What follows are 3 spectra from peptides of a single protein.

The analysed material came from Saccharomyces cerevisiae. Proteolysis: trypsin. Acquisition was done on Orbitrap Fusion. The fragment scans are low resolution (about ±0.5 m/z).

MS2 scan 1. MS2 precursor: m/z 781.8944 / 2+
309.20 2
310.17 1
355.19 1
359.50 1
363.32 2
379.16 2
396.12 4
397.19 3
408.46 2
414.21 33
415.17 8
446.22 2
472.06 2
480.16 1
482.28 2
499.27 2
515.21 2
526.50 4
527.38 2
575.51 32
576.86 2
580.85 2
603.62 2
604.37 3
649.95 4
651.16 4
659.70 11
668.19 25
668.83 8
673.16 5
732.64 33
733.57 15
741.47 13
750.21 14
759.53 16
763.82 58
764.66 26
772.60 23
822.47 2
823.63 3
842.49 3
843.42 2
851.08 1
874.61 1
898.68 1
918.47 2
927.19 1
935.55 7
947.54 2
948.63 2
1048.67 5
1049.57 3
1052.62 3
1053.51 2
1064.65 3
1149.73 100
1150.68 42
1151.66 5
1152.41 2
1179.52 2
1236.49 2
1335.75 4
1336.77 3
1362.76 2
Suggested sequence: NIE[Carbamidomethyl]PPLTSQYSTR (0.85)
What each peak is: 363.32 -> y3+; 526.50 -> y4+; 741.47 -> y6+; 842.49 -> y7+; 1052.62 -> y9+; 1149.73 -> y10+; 575.51 -> y10++; 1335.75 -> y11+; 668.19 -> y11++; 414.21 -> b3+; 822.47 -> b7+; 659.70 -> y11-H2O++; 415.17 -> b3+ iso1; 843.42 -> y7+ iso1; 1053.51 -> y9+ iso1; 1150.68 -> y10+ iso1; 1336.77 -> y11+ iso1

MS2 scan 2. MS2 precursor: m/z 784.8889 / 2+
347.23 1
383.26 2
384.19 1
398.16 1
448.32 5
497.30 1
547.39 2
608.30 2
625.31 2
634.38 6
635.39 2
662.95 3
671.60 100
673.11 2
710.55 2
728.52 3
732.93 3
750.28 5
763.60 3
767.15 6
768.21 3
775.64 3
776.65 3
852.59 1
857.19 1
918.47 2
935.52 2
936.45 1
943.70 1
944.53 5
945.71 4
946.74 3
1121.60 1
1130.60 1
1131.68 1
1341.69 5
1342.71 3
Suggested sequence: LNPNE[Carbamidomethyl]YFSVTTAR (0.90)
What each peak is: 347.23 -> y3+; 448.32 -> y4+; 547.39 -> y5+; 634.38 -> y6+; 944.53 -> y8+; 1341.69 -> y11+; 671.60 -> y11++; 728.52 -> y12++; 625.31 -> b5+; 1121.60 -> b9+; 763.60 -> y7-H2O+; 608.30 -> b5-NH3+; 918.47 -> b7-NH3+; 635.39 -> y6+ iso1; 945.71 -> y8+ iso1; 1342.71 -> y11+ iso1

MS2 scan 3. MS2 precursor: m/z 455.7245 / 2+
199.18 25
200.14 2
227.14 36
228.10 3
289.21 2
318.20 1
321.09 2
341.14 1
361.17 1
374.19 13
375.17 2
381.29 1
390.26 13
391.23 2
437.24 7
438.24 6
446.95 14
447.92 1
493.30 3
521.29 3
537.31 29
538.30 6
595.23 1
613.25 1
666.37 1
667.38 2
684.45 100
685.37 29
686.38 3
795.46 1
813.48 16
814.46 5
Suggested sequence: PEFFTNR (0.99)
What each peak is: 289.21 -> y2+; 390.26 -> y3+; 537.31 -> y4+; 684.45 -> y5+; 813.48 -> y6+; 227.14 -> b2+; 374.19 -> b3+; 521.29 -> b4+; 199.18 -> a2+; 493.30 -> a4+; 446.95 -> precursor-H2O++; 375.17 -> b3+ iso1; 391.23 -> y3+ iso1; 538.30 -> y4+ iso1; 685.37 -> y5+ iso1; 814.46 -> y6+ iso1

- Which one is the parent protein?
  SWI/SNF complex subunit SWI3 (SWI3, P32591).

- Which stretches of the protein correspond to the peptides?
  PEFFTNR (328-334), LNPNEYFSVTTAR (356-368), NIEPPLTSQYSTR (403-415).

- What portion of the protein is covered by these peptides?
  33 of 825 residues, which is 4%.